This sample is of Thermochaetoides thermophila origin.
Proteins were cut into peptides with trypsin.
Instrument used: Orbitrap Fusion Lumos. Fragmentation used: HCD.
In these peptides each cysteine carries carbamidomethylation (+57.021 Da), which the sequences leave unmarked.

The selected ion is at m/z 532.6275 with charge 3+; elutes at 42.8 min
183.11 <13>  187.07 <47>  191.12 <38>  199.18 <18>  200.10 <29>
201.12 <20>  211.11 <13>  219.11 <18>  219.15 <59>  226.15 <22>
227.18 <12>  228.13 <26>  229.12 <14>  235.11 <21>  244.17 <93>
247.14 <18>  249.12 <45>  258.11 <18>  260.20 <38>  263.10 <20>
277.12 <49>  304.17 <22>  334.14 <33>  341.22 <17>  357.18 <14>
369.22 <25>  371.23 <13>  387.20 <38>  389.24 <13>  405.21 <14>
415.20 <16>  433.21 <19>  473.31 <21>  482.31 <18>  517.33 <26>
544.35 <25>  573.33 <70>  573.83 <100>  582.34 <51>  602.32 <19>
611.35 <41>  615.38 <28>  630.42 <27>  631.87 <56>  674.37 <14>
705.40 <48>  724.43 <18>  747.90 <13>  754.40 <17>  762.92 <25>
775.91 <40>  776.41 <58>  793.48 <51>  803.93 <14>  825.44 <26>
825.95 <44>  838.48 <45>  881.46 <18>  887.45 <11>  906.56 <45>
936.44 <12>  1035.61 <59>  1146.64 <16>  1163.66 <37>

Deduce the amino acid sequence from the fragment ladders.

Precursor record: m/z 532.6275 | charge 3+ | neutral mass 1594.861 Da.

y fragments, read from the C-terminus, starting with one water and one proton (19.018):
y2 260.20: +241.18 = a gap that could be K + L/I
y3 389.24: +129.04 = E
y4 517.33: +128.09 = K
y5 630.42: +113.09 = L/I
y6 793.48: +163.06 = Y
y7 906.56: +113.08 = L/I
y8 1035.61: +129.05 = E
y9 1163.66: +128.05 = Q
Spacing between the final y ion and MH+: 432.21 = an unread stretch

We read the b series from the N-terminus, starting from a proton (1.007):
b ion 187.07: +186.06 = a gap that could be W, or A + D, or E + G
b ion 334.14: +147.07 = F
b ion 433.21: +99.07 = V

So far the sequence reads [gap 186.06]FVQELYLKE[gap 241.18], with masses in place of the unread parts. Each L may be isoleucine.

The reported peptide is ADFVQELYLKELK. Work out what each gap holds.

- AD: calculated 186.064, observed 186.06
- LK: calculated 241.179, observed 241.18
Calculated mass 1594.861 Da; observed 1594.861 Da.

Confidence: 99%
Fragment assignments: y(2) = 260.20 | y(3) = 389.24 | y(4) = 517.33 | y(5) = 630.42 | y(6) = 793.48 | y(7) = 906.56 | y(8) = 1035.61 | y(9) = 1163.66 | y(9)^2+ = 582.34 | y(10)^2+ = 631.87 | y(11)^2+ = 705.40 | y(12)^2+ = 762.92 | b(2) = 187.07 | b(3) = 334.14 | b(4) = 433.21 | y(3)-H2O = 371.23 | y(9)-NH3 = 1146.64 | y(9)-H2O^2+ = 573.33 | y(9)-NH3^2+ = 573.83 | y(12)-NH3^2+ = 754.40 | b(4)-H2O = 415.20 | a(4) = 405.21 | internal FV-CO = 219.15 | internal VQ = 228.13 | internal DF-CO = 235.11 | internal FV = 247.14 | internal QE = 258.11 | internal DF = 263.10 | internal VQE = 357.18
Likely also present: LLNIEIPPR, 2+, precursor 532.83. Ions: b(2) = 227.18 | b(3) = 341.22 | y(3) = 369.22 | y(4) = 482.31 | y(5) = 611.35 | y(6) = 724.43 | y(7) = 838.48